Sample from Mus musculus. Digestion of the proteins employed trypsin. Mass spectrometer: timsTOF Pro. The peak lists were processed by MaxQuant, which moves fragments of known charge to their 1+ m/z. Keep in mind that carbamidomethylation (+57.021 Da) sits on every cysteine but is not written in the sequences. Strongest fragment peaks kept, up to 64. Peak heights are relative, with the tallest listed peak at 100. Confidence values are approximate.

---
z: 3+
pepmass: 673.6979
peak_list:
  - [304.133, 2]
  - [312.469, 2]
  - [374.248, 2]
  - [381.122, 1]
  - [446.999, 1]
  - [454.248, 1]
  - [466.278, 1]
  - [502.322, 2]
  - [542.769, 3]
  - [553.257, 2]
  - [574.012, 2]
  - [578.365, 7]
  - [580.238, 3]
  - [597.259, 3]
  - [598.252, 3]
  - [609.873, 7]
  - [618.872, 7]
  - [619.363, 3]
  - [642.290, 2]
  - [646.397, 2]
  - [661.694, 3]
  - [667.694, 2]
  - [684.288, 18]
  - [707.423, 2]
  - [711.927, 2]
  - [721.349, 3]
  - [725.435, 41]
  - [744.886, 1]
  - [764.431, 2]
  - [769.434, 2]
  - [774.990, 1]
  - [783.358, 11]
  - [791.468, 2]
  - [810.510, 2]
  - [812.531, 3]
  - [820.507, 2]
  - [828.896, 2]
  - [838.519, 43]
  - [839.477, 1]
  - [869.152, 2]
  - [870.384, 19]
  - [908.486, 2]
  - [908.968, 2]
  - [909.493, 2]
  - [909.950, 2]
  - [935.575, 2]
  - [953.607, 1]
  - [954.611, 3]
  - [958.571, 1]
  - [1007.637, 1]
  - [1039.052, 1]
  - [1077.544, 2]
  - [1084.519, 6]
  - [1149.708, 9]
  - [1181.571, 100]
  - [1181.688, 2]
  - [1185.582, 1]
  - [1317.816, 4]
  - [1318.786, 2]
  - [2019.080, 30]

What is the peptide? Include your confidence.
1. THILLFLPK[+86.0368]SVSDYDGK | 0.90

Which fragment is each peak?
- 374.248: LLF internal
- 542.769: y9^2+
- 578.365: b5
- 597.259: y5
- 609.873: b10-H2O^2+
- 618.872: b10^2+
- 667.694: precursor-H2O^3+
- 684.288: y6
- 707.423: b6-H2O
- 711.927: b12^2+
- 725.435: b6
- 769.434: b13^2+
- 783.358: y7
- 820.507: b7-H2O
- 838.519: b7
- 870.384: y8
- 908.486: b15^2+
- 935.575: b8
- 1084.519: y9
- 1149.708: b9
- 1181.571: y10
- 1317.816: b11-H2O
- 1318.786: b11-NH3
- 2019.080: precursor